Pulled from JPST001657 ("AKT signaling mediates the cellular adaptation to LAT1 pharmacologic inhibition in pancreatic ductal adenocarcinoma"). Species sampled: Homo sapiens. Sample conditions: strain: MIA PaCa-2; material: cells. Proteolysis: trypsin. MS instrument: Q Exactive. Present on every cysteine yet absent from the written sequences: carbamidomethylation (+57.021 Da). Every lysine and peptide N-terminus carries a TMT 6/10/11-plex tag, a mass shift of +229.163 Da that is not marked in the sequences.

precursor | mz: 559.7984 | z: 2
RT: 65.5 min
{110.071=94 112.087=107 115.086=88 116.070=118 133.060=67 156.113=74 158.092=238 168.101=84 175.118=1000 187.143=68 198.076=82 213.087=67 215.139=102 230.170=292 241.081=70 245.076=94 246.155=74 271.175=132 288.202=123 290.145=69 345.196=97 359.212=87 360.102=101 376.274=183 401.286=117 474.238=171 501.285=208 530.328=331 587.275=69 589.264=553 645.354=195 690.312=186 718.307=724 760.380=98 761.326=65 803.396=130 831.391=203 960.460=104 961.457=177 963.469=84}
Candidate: EDDELIR, 0.99
Modified residues: only the fixed ones
Formula: C44[13C]4H80N11[15N]O18
Precursor mass error: +0.4 ppm
Matched intensity: 70%
Cleavages seen: 6 of 6
Source protein: Enhancer of polycomb homolog 1 (EPC1, Q9H2F5)
Residues: 166-172
Taxon: Homo sapiens
Neutral mass: 1117.582 Da
Peak labels:
y1: 175.118
y2: 288.202
y3: 401.286
y4: 530.328
y5: 645.354
y6: 760.380
b1: 359.212
b2: 474.238
b3: 589.264
b4: 718.307
b5: 831.391
y1-NH3: 158.092
y2-NH3: 271.175
a4: 690.312
a5: 803.396
internal DE: 245.076
internal DDE: 360.102
R-NH3 immonium: 112.087
whole tag: 230.170